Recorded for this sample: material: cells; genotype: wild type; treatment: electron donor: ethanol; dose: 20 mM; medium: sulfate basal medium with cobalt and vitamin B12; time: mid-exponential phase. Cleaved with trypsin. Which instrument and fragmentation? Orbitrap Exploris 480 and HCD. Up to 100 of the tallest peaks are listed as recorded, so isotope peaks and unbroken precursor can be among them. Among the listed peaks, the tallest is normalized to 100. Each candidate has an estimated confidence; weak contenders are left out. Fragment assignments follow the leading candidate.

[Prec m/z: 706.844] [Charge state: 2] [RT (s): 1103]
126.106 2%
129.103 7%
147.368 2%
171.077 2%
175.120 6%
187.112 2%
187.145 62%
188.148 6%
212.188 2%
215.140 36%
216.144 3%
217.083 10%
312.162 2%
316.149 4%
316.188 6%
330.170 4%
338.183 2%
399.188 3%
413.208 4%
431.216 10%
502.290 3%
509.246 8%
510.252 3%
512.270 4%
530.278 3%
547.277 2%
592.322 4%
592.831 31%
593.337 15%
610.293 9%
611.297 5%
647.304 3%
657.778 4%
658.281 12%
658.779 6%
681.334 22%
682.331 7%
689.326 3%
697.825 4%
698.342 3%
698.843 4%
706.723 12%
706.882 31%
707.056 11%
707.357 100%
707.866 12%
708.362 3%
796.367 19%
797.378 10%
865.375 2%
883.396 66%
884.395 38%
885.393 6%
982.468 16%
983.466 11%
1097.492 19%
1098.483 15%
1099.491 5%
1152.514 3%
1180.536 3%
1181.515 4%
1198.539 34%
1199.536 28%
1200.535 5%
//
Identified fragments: y1 (175.120); a2 (187.145); a2 isotope (188.148); b2 (215.140); b2 isotope (216.144); int TD (217.083); b3 (316.188); int LTD (330.170); y2 (338.183); b4-18 (413.208); b4 (431.216); a5 (502.290); y4 (509.246); y4 isotope (510.252); b5-18 (512.270); b5 (530.278); y5 (610.293); y5 isotope (611.297); y12-18^2+ (647.304); y6 (681.334); y6 isotope (682.331); precursor-18^2+ (697.825); y7 (796.367); y8-18 (865.375); y8 (883.396); y8 isotope (884.395); y8 2nd isotope (885.393); y9 (982.468); y9 isotope (983.466); y10 (1097.492); y11-18 (1180.536); y11-17 (1181.515); y11 (1198.539); y11 isotope (1199.536); y11 2nd isotope (1200.535)
Peptide: TLTDVSDATGNYR, 0.99
Mods: none; Formula: C58H93N17O24; Bond coverage: 10 of 12; Neutral mass: 1411.673 Da